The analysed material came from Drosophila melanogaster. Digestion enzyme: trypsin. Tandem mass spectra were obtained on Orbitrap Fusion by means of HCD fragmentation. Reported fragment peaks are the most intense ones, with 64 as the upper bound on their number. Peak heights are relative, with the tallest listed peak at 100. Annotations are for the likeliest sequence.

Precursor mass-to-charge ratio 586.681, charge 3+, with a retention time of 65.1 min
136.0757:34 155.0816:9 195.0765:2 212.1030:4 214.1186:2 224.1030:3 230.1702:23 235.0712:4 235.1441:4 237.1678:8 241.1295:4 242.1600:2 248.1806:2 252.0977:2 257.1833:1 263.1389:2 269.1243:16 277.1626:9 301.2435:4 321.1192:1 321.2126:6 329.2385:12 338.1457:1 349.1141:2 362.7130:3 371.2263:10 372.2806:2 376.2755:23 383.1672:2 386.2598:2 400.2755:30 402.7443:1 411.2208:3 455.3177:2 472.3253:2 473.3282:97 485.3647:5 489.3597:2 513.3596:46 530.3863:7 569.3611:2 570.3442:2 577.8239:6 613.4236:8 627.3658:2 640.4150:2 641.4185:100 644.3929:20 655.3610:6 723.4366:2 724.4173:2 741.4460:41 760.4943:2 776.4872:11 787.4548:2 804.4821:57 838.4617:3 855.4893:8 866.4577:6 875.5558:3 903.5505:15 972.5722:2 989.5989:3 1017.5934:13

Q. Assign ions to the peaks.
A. y(1)+ +K(+229.16) 376.2755, y(2)+ +P 473.3282, y(2)++ 237.1678, y(4)+ +GN 644.3929, y(5)+ +P 741.4460, y(5)++ 371.2263, y(6)+ +N 855.4893, b(1)+ +(+229.16)-V 329.2385, b(2)+ +A 400.2755, b(3)+ +I 513.3596, b(4)+ +Q 641.4185, b(5)+ +Y 804.4821, b(6)+ +V 903.5505, b(7)+ +N 1017.5934, y(2)-H2O+ 455.3177, y(3)-H2O+ 569.3611, y(3)-NH3+ 570.3442, y(4)-NH3+ 627.3658, y(5)-NH3+ 724.4173, y(5)-NH3++ 362.7130, y(6)-NH3+ 838.4617, b(5)-NH3+ 787.4548, a(1)+ 301.2435, a(2)+ 372.2806, a(3)+ 485.3647, a(4)+ 613.4236, a(5)+ 776.4872, a(6)+ 875.5558, a(7)+ 989.5989, PG internal 155.0816, NP internal 212.1030, VN internal 214.1186, YV-CO internal 235.1441, YV internal 263.1389, NPG internal 269.1243, NPGN internal 383.1672, Imm-Y 136.0757, cleaved tag 230.1702

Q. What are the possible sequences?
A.
#1 (+229.16)-VAIQYVNPGNPK(+229.16) (very strong)

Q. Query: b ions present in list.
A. b1, b2, b3, b4, b5, b6 and b7.

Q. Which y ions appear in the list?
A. y1, y2, y4, y5 and y6.

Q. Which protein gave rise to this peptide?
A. Protein Rae1 (Rae1, Q9W2E7), residues 222 to 233.